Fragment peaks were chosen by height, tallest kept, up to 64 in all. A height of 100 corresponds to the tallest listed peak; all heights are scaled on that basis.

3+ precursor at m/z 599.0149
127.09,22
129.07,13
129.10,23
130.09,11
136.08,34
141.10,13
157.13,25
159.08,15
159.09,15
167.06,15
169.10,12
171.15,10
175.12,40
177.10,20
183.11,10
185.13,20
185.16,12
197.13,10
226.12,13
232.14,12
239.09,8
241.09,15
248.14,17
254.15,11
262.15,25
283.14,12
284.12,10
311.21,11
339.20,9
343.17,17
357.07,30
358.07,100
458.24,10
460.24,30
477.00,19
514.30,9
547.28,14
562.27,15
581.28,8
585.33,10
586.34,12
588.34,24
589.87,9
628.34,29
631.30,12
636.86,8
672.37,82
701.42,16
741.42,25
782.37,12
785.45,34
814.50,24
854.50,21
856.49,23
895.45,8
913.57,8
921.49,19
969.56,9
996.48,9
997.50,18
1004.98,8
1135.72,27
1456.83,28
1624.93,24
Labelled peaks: 460.24 y4 | 588.34 y5 +K | 701.42 y6 +L | 814.50 y7 +I | 913.57 y8 +V | 586.34 y11++ +GNS | 636.86 y12++ +T | 672.37 y13++ +A | 1456.83 y14 +L | 1624.93 y16 +PA | 339.20 b4 | 129.10 y1-H2O | 130.09 y1-NH3 | 628.34 y12-NH3++ | 311.21 a4 | 226.12 internal GPA
Candidate sequences: {"LGPALATGNSVILKPSEK": "99%"}
Chemical formula: C80H139N21O25 | Theoretical neutral mass: 1794.0251 Da

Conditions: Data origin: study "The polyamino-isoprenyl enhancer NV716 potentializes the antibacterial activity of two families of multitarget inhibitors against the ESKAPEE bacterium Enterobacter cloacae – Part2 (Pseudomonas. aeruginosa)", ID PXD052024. The sample was obtained from Pseudomonas aeruginosa BWHPSA046. Experimental condition: strain: PAO1; material: total cell lysate; extract: streptavidin enrichment of desthiobiotin-clicked proteins. Enzyme used for proteolysis: trypsin. The measurements were made on Q Exactive Plus. Note that fragments of known charge are reported as if singly charged.